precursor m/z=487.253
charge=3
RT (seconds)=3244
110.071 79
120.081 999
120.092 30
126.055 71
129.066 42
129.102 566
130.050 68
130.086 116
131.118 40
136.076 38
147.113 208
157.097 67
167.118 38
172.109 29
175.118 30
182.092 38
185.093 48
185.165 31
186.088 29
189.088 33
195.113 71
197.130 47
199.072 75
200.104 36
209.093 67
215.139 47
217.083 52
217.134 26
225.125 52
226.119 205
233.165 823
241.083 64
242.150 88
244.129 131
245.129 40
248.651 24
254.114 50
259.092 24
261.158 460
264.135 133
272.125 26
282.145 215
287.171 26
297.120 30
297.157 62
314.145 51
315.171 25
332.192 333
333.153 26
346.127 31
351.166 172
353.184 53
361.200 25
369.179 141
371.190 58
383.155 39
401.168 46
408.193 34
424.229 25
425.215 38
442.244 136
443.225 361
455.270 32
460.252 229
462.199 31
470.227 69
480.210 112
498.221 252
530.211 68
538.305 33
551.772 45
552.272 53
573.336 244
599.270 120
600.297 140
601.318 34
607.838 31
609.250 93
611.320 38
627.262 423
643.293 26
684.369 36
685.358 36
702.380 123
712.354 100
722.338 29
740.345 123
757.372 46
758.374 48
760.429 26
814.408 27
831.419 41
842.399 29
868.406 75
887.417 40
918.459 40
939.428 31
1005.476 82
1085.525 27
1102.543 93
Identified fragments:
imm. F: 120.081
y1-H2O: 129.102
y1-NH3: 130.086
y1: 147.113
int. PS-CO: 157.097
int. PP-CO: 167.118
int. QA-CO: 172.109
int. PS: 185.093
int. AN: 186.088
int. SE-CO: 189.088
int. PP: 195.113
int. SE-H2O: 199.072
int. QA: 200.104
int. SE: 217.083
int. FP-CO: 217.134
a2: 233.165
int. EE-H2O: 241.083
int. LQ: 242.150
y2-NH3: 244.129
int. FP: 245.129
int. PSS-H2O: 254.114
int. EE: 259.092
b2: 261.158
int. PPS-H2O: 264.135
int. PSS: 272.125
int. PPS: 282.145
y5 2+: 287.171
int. QAN: 314.145
y3-NH3: 315.171
y3: 332.192
int. SEE: 346.127
int. ELQ-H2O: 353.184
int. PPSS: 369.179
int. ELQ: 371.190
int. PSSE: 401.168
y4-H2O: 442.244
y4-NH3: 443.225
b4: 455.270
y4: 460.252
int. PPSSE: 498.221
int. PSSEE: 530.211
y10 2+: 551.772
y10 2+ iso1: 552.272
y5: 573.336
y11 2+: 600.297
b6-H2O: 611.320
int. PPSSEE: 627.262
int. PSSEEL: 643.293
y6-H2O: 684.369
y6-NH3: 685.358
y6: 702.380
b7: 758.374
y7-NH3: 814.408
y7: 831.419
b8: 887.417
y8: 918.459
y9: 1005.476
y10-NH3: 1085.525
y10: 1102.543
Top hit: LFPPSSEELQANK (prob. 0.99)
Chemical formula: C65H102N16O22
Calculated monoisotopic mass: 1458.7355 Da
Share of listed intensity explained: 77%
Cleavage: one end was not made by the enzyme
Residues whose order the peaks leave open: L1-F2, A11-N12

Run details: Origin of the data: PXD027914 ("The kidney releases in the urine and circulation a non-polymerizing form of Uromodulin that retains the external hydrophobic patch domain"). The sample originates from Homo sapiens. Sample details: material: urine; method: Orbitrap Exploris 480, FAIMS 3 compensation voltages, 180 min gradient. The digestion used trypsin. The method of fragmentation was HCD.